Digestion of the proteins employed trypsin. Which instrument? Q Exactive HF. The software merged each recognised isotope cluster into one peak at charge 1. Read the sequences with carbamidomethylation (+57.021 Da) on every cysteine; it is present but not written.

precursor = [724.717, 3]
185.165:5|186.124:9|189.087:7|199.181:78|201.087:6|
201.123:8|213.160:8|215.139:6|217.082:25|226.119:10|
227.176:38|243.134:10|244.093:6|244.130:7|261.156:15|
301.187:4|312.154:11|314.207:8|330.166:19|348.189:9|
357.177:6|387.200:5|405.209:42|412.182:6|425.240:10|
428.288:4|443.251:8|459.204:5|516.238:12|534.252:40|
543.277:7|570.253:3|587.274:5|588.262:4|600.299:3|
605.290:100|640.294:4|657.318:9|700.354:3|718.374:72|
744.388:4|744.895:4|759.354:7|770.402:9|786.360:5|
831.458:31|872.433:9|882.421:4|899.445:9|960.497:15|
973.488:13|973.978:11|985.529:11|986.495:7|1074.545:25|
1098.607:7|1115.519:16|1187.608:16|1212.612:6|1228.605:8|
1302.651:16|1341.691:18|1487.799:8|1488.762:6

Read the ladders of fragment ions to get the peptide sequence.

The precursor at m/z 724.717 with charge 3+ has a neutral mass of 2171.129 Da.

Take water plus a proton (19.018) as the start and read the y series from the C-terminus:
y2 261.156: +242.138 = a mass that would fit E + L/I, or K + N
y3 348.189: +87.033 = S
y4 405.209: +57.020 = G
y5 534.252: +129.043 = E
y6 605.290: +71.038 = A
y7 718.374: +113.084 = L/I
y8 831.458: +113.084 = L/I
y9 960.497: +129.039 = E
y10 1074.545: +114.048 = N
y12 1302.651: +228.106 = a mass that would fit D + L/I, or E + V, or M + P
From the final y ion to the whole peptide (MH+): 869.49 = residues not identified by this step

b ladder as read from the N-terminus, with a proton (1.007) as the base:
b2 227.176: +226.169 = perhaps L/I + L/I
b3 314.207: +87.031 = S
b4 443.251: +129.044 = E
b? 985.529: +542.278 = residues not identified by this step
b? 1098.607: +113.078 = L/I
b? 1341.691: +243.084 = a mass that would fit D + Q, or E + N, or G + W

Across the two ladders, b 443.251 to the complement of y 1302.651: 427.24 = residues not identified by this step
Across the two ladders, b 985.529 to the complement of y 1302.651: 115.04 = D

Partial sequence: [226.169]SE[427.24]DLNELLAEGS[242.138]. L is written for L/I.

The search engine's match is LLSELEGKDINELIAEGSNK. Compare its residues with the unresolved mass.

Gap 226.169 -> LL (226.168)
Gap 427.24 -> LEGK (427.243)
Gap 242.138 -> NK (242.138)
Its calculated mass is 2171.132 Da, and the precursor gives 2171.129.

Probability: 99%
Annotation:
  186.124 GK internal
  189.087 SE-CO internal
  199.181 a2
  201.087 AE internal
  201.123 LS internal
  215.139 EL-CO internal
  217.082 SE internal
  227.176 b2
  243.134 EL internal
  244.093 NE internal
  244.130 y2-NH3
  261.156 y2
  312.154 LSE-H2O internal
  314.207 b3
  330.166 LSE internal
  348.189 y3
  357.177 INE internal
  387.200 y4-H2O
  405.209 y4
  425.240 b4-H2O
  443.251 b4
  516.238 y5-H2O
  534.252 y5
  587.274 y6-H2O
  588.262 y6-NH3
  605.290 y6
  718.374 y7
  744.388 y14 2+
  744.895 y14 2+ 13C
  831.458 y8
  960.497 y9
  973.488 y18 2+
  985.529 b9
  1074.545 y10
  1098.607 b10
  1302.651 y12
  1341.691 b12